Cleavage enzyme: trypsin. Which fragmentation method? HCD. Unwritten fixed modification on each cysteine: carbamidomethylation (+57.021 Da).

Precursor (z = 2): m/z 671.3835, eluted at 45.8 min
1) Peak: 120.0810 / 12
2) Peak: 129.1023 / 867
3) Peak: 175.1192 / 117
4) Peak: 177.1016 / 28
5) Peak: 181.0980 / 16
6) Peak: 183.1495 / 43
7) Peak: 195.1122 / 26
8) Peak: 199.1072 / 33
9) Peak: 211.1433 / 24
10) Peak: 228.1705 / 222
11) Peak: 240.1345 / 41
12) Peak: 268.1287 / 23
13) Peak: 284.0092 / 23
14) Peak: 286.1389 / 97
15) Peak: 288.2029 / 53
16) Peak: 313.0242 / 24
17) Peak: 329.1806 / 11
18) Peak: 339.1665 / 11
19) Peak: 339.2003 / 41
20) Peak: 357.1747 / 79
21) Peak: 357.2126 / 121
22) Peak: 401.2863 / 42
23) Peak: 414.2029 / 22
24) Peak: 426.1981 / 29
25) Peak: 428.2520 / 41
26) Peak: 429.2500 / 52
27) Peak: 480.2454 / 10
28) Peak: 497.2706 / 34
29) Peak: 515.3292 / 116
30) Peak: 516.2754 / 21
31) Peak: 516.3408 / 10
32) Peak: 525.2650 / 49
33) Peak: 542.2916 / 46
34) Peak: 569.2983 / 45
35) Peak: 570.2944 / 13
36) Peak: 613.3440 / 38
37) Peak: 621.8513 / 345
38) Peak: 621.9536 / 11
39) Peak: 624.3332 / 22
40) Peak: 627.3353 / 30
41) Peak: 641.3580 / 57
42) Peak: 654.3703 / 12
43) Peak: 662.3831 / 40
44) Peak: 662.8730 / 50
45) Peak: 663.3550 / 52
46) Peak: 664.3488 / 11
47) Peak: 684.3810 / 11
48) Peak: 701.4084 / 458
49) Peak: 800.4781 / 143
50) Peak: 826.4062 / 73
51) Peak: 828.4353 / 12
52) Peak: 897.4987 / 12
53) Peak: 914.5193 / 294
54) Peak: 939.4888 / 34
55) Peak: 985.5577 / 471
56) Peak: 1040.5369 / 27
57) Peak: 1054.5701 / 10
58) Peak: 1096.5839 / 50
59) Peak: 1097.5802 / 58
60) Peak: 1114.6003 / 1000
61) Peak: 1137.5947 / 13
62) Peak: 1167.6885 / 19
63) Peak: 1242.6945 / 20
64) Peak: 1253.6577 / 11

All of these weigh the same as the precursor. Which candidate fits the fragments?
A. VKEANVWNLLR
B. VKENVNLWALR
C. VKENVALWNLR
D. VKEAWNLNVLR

Result: A, VKEANVWNLLR.

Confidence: very high
Explained peaks:
y1+ 175.1192
y2+ 288.2029
y3+ 401.2863
y4+ 515.3292
y5+ 701.4084
y6+ 800.4781
y7+ 914.5193
y8+ 985.5577
y9+ 1114.6003
y10+ 1242.6945
y10++ 621.8513
b2+ 228.1705
b3+ 357.2126
b4+ 428.2520
b5+ 542.2916
b6+ 641.3580
b9+ 1054.5701
y5-NH3+ 684.3810
y7-NH3+ 897.4987
y9-H2O+ 1096.5839
y9-NH3+ 1097.5802
y10-NH3++ 613.3440
b2-NH3+ 211.1433
b3-H2O+ 339.2003
b5-NH3+ 525.2650
b6-NH3+ 624.3332
precursor-H2O++ 662.3831
precursor-NH3++ 662.8730
internal KEA 329.1806